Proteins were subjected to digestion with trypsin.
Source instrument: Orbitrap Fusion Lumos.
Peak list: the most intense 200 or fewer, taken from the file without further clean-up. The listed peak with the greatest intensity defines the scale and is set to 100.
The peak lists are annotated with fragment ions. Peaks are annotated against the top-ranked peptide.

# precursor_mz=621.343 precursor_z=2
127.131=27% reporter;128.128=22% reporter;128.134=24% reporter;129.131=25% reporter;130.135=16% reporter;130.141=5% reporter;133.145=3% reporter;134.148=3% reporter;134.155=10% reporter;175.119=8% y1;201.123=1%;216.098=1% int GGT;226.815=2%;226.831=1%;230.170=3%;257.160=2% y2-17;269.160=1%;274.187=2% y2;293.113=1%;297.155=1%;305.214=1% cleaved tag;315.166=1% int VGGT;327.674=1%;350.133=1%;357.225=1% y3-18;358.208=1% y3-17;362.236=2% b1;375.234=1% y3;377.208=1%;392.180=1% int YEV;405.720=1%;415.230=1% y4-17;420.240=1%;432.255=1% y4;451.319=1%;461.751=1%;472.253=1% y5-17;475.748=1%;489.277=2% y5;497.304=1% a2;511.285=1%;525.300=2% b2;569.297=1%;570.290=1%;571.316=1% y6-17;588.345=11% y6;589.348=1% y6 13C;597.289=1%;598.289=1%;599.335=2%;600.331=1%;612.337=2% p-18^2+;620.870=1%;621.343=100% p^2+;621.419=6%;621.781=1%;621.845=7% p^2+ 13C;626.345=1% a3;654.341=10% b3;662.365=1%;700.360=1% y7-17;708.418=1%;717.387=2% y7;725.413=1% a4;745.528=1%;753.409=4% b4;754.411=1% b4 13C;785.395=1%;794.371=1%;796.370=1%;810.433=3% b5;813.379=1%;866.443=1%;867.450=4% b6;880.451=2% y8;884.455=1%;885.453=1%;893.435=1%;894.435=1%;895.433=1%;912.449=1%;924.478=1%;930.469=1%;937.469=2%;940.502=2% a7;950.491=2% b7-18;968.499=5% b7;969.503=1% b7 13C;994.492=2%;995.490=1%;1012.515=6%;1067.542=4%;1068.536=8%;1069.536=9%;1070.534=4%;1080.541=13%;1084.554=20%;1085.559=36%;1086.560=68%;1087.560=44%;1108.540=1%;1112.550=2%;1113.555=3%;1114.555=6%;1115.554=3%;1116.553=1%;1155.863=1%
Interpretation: [TMTpro]-GYEVGGTVR (prob. 0.99)
PTMs: a TMTpro tag on the N-terminus
Calculated mass: 1240.6736 Da
Explained intensity: 54%
Cleavages seen: 8 of 8
Neutral mass: 1240.671 Da
Residues whose order the peaks leave open: none